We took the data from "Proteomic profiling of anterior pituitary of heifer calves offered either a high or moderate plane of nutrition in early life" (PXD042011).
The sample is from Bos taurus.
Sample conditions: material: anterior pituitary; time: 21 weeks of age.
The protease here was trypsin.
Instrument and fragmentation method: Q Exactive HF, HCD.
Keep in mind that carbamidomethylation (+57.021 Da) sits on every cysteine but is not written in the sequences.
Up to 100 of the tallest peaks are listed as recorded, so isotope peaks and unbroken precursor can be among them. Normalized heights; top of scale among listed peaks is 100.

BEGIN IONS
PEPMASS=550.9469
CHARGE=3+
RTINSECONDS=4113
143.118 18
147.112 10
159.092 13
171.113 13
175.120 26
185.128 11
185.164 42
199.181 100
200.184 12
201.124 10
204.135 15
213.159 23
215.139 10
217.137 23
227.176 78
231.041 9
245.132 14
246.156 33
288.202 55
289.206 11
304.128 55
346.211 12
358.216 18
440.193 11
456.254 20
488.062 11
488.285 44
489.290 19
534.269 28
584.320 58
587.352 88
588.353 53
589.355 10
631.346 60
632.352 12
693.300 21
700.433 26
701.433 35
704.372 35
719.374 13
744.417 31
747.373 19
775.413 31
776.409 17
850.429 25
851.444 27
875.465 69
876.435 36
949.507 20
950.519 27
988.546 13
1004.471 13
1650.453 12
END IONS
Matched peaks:
m/z 175.12: y1
m/z 288.20: y2
m/z 289.21: y2 13C
m/z 456.25: b4
m/z 534.27: y4
m/z 584.32: b5
m/z 704.37: y6
m/z 747.37: b6
m/z 775.41: y7
m/z 876.44: b7
m/z 1004.47: b9
Sequences that fit:
1. DRLAQYEAGLMDLR (prob. 99%)
Elemental formula: C70H115N21O23S
Protein match: Laminin subunit alpha-5 (LAMA5, A0A3Q1MA79)
Protein positions: 2363-2376
Residues the ladder does not order: D1-A4, M11-D12